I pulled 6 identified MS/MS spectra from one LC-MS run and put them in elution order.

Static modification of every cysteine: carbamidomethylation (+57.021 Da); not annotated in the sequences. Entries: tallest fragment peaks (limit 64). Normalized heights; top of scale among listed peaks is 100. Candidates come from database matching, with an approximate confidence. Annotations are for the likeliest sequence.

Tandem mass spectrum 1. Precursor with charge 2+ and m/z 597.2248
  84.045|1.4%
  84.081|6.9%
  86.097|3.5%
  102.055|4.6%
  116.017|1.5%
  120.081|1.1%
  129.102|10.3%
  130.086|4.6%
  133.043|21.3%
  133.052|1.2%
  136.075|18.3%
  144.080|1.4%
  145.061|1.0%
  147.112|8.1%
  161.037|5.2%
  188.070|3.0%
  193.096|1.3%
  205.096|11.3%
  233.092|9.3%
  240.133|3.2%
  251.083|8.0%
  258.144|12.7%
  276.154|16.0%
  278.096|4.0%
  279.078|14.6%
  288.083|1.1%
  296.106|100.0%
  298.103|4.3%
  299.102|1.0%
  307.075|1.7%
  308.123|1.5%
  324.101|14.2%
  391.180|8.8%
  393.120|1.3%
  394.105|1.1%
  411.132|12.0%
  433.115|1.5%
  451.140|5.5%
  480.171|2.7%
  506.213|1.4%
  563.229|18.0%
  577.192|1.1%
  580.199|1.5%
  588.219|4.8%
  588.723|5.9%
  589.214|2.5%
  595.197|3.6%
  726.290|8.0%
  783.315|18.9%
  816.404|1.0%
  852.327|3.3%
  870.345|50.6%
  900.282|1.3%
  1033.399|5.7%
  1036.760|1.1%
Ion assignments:
y1 +K: 147.112
y2 +E: 276.154
y3 +D: 391.180
y4 +D: 506.213
y5 +G: 563.229
y6 +Y: 726.290
y7 +G: 783.315
y8 +S: 870.345
y9 +Y: 1033.399
b2 +CY: 324.101
b3 +S: 411.132
y1-H2O: 129.102
y1-NH3: 130.086
y2-H2O: 258.144
y8-H2O: 852.327
b3-H2O: 393.120
b8-H2O: 900.282
a1: 133.043
a2: 296.106
parent-H2O²⁺: 588.219
internal SG: 145.061
internal GDD: 288.083
internal YSG: 308.123
immonium E-H2O: 84.045
immonium K-NH3: 84.081
immonium E: 102.055
immonium Y: 136.075
parent-H2O²⁺ isotope: 588.723
Candidate peptides:
1. CYSGYGDDEK (prob. 0.99)

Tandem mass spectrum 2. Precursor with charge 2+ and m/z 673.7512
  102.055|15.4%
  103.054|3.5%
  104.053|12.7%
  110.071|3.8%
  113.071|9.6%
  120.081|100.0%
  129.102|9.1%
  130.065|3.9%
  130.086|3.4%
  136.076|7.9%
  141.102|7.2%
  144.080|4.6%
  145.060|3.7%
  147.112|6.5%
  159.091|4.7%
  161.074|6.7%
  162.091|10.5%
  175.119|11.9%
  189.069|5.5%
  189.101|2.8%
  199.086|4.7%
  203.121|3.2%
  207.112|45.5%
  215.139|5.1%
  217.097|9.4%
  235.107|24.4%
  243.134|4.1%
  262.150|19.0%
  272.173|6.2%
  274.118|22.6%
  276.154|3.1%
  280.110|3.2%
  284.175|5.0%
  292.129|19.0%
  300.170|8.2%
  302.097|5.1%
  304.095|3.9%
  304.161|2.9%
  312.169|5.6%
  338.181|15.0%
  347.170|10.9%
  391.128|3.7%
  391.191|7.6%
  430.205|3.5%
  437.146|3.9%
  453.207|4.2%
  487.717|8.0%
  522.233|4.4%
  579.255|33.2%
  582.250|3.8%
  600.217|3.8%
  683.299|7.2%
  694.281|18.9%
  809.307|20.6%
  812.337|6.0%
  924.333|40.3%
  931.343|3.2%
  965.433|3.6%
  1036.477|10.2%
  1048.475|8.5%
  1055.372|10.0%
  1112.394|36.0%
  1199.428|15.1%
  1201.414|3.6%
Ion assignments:
y1 +R: 175.119
y2 +S: 262.150
y3 +E: 391.191
y4 +M: 522.233
y5 +G: 579.255
y6 +D: 694.281
y7 +D: 809.307
y8 +D: 924.333
y9 +M: 1055.372
y10 +G: 1112.394
y11 +S: 1199.428
y11²⁺: 600.217
b2 +FS: 235.107
b3 +G: 292.129
b2-H2O: 217.097
b3-H2O: 274.118
a2: 207.112
internal SG: 145.060
internal GM-CO: 161.074
internal GM: 189.069
internal GMD: 304.095
internal SGMD: 391.128
immonium E: 102.055
immonium M: 104.053
immonium F: 120.081
Candidate peptides:
1. FSGMDDDGMESR (prob. 0.99)

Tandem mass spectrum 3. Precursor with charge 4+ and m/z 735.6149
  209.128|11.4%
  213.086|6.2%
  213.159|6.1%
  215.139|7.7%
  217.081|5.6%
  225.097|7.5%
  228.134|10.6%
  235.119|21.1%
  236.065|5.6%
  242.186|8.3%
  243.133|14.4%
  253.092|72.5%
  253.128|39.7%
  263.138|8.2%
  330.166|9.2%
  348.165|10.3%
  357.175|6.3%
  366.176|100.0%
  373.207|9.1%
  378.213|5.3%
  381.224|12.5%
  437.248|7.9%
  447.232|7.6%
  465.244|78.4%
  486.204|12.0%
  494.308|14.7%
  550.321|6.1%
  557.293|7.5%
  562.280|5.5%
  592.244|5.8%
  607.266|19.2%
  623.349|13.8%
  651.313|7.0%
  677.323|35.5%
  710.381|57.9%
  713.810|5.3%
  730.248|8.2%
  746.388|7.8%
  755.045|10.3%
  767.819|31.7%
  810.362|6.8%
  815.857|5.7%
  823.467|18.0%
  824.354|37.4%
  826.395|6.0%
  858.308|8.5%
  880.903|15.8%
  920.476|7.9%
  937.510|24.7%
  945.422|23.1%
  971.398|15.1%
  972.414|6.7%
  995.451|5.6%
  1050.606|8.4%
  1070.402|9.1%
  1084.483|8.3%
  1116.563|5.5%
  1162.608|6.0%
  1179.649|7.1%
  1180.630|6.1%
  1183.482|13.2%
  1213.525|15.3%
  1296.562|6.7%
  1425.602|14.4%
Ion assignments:
y2 +PH: 253.128
y3 +K: 381.224
y4 +L: 494.308
y5 +E: 623.349
y6 +S: 710.381
y7 +L: 823.467
y8 +N: 937.510
y19³⁺: 755.045
b2 +DH: 253.092
b3 +L: 366.176
b4 +V: 465.244
b6 +PD: 677.323
b13²⁺: 767.819
b14²⁺ +L: 824.354
b15²⁺ +I: 880.903
b16²⁺ +E: 945.422
y2-H2O: 235.119
y8-NH3: 920.476
y10-NH3: 1162.608
b3-H2O: 348.165
b4-H2O: 447.232
b14-NH3²⁺: 815.857
a2: 225.097
a4: 437.248
internal PD: 213.086
internal LV: 213.159
internal IE-CO: 215.139
internal SE: 217.081
internal IN: 228.134
internal LK: 242.186
internal IE: 243.133
internal LSE: 330.166
internal DQL: 357.175
Candidate peptides:
1. DHLVPDPGCHYDQLIEINLSELKPH (prob. 0.99)

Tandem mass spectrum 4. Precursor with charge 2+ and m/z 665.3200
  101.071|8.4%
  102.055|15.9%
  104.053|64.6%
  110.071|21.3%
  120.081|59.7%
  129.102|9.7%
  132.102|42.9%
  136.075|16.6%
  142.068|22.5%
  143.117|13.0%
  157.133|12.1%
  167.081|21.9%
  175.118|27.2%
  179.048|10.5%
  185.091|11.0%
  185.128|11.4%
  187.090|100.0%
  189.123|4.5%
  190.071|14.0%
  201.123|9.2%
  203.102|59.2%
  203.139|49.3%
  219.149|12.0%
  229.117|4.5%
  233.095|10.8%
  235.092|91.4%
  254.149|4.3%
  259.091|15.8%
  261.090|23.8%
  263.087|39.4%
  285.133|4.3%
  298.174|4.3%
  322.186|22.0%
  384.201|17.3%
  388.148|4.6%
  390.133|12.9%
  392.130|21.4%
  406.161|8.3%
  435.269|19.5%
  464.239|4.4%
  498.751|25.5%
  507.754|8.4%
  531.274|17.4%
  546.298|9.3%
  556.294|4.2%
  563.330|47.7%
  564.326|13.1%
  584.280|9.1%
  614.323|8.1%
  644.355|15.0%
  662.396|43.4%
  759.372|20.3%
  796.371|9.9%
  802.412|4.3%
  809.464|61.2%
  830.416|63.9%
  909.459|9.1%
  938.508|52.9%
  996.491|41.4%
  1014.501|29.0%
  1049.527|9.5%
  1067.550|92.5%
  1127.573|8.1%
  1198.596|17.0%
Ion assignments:
y1 +R: 175.118
y2 +F: 322.186
y3 +L: 435.269
y4 +Q: 563.330
y5 +V: 662.396
y6 +F: 809.464
y7 +E: 938.508
y8 +E: 1067.550
y9 +M: 1198.596
b2 +MM: 263.087
b3 +E: 392.130
y4-NH3: 546.298
a2: 235.092
internal ME-CO: 233.095
internal EE: 259.091
internal ME: 261.090
internal EEF-H2O: 388.148
internal MEE: 390.133
internal EEF: 406.161
immonium Q: 101.071
immonium E: 102.055
immonium M: 104.053
immonium F: 120.081
Candidate peptides:
1. MMEEFVQLFR (prob. 0.99)

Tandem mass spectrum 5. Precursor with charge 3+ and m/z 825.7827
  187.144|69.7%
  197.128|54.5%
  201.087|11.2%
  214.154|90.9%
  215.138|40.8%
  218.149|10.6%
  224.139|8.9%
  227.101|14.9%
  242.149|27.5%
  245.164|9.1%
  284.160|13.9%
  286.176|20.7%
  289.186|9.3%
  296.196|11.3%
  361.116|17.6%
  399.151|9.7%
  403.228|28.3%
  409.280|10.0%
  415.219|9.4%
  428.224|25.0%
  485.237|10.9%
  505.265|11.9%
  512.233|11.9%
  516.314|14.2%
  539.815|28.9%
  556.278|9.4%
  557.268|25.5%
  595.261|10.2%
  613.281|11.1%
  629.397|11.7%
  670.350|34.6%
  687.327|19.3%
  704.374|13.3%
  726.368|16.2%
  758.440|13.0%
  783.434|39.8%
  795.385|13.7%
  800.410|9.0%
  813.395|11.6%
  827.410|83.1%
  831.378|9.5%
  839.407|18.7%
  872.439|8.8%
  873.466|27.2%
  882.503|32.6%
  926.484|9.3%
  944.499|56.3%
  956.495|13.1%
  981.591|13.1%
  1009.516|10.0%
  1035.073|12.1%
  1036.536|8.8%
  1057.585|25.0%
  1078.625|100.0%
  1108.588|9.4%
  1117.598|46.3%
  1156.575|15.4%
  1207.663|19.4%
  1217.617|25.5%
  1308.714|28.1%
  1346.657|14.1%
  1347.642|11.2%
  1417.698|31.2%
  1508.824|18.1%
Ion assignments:
y4: 428.224
y5 +E: 557.268
y6 +L: 670.350
y7 +I: 783.434
y8 +V: 882.503
y10 +PV: 1078.625
y10²⁺: 539.815
y11 +E: 1207.663
y12 +T: 1308.714
y14 +SL: 1508.824
y21²⁺: 1117.598
b2 +QI: 242.149
y21-H2O²⁺: 1108.588
b2-H2O: 224.139
b10-H2O: 1036.536
a2: 214.154
internal PVV: 296.196
internal PEN(+0.98)G: 399.151
internal PVVI: 409.280
internal PEN(+0.98)GL: 512.233
internal PEN(+0.98)GLT: 613.281
Candidate peptides:
1. QIPEN(+0.98)GLTLSLTEPVVILEGHSK (prob. 0.99)

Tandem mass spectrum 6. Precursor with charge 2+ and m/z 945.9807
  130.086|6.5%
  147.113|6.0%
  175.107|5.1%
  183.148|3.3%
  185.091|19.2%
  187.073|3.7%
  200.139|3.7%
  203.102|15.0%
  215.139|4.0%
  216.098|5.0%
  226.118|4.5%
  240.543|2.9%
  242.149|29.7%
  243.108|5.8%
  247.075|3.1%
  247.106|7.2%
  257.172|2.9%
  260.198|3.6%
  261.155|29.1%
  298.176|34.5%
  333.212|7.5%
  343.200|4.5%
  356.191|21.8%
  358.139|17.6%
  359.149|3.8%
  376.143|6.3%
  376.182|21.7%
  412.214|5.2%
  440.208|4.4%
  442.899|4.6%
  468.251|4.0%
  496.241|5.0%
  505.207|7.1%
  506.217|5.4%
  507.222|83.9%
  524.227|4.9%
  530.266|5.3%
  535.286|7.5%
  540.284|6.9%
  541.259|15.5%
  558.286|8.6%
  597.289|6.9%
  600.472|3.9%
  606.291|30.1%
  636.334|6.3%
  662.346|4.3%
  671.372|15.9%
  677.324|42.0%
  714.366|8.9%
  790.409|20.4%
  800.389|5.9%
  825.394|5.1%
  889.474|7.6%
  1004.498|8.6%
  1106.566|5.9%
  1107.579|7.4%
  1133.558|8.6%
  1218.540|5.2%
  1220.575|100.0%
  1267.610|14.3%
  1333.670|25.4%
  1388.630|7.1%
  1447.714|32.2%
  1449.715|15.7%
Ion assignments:
y1 +K: 147.113
y2 +N: 261.155
y3 +D: 376.182
y4 +M: 507.222
y5 +V: 606.291
y6 +A: 677.324
y7 +L: 790.409
y8 +V: 889.474
y9 +D: 1004.498
y10 +E: 1133.558
y11 +S: 1220.575
y12 +I: 1333.670
y13 +N: 1447.714
b2 +TT: 203.102
b5 +LQN: 558.286
b6 +I: 671.372
y1-NH3: 130.086
b2-H2O: 185.091
b3-H2O: 298.176
b5-H2O: 540.284
b5-NH3: 541.259
a2: 175.107
internal TL: 215.139
internal LQ: 242.149
internal QN: 243.108
internal MD: 247.075
internal TLQ: 343.200
internal LQN: 356.191
Candidate peptides:
1. TTLQNISEDVLAVMDNK (prob. 0.99)

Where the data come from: Taxonomy: Homo sapiens. Recorded for this sample: strain: K562; treatment: none (nuclear proteome); extract: nuclear extract, FASP digest; method: label-free, SAX fractionation; fraction: SAX pH 3. The technique used to fragment the peptides was HCD.